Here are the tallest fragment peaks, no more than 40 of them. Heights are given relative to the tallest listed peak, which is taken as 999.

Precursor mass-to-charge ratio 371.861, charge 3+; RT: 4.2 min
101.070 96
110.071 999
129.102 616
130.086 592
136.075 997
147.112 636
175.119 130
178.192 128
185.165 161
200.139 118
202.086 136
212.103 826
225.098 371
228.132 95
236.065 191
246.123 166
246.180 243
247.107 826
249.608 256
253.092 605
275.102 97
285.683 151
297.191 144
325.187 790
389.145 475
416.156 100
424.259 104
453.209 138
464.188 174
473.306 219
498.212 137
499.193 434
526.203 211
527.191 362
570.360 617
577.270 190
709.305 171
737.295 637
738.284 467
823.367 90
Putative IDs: {"QYDHPNIVK": "99%"}
Modified residues: none
Formula: C50H76N14O15
Calculated mass: 1112.5615 Da
Intensity explained: 76%
Bonds covered: 4 of 8
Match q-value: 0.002
Observed mass: 1112.561 Da
Residues whose order the peaks leave open: Q1-H4, N6-I7
Interpreted peaks:
101.070 96 a1
110.071 999 immonium H
129.102 616 y1-H2O
130.086 592 y1-NH3
136.075 997 immonium Y
147.112 636 y1
175.119 130 ?
178.192 128 ?
185.165 161 ?
200.139 118 NI-CO internal
202.086 136 ?
212.103 826 PN internal
225.098 371 DH-CO internal
228.132 95 NI internal
236.065 191 ?
246.123 166 ?
246.180 243 y2
247.107 826 ?
249.608 256 ?
253.092 605 DH internal
275.102 97 b2-NH3
285.683 151 y5²⁺
297.191 144 ?
325.187 790 PNI internal
389.145 475 b3-H2O
416.156 100 YDH internal
424.259 104 ?
453.209 138 ?
464.188 174 DHPN internal
473.306 219 y4
498.212 137 ?
499.193 434 ?
526.203 211 b4-H2O
527.191 362 b4-NH3
570.360 617 y5
577.270 190 ?
709.305 171 ?
737.295 637 b6-H2O
738.284 467 b6-NH3
823.367 90 ?

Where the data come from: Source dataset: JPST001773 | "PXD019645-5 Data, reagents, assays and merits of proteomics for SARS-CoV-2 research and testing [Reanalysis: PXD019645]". Deep-scale proteomes of cell line models used in SARS-CoV-2 research (Calu-3, Caco-2, ACE2-transfected A549, Vero E6) and proteome changes upon viral infection of Vero E6 cells, reanalysed here. The enzyme used for digestion was trypsin. MS used: Orbitrap Fusion Lumos.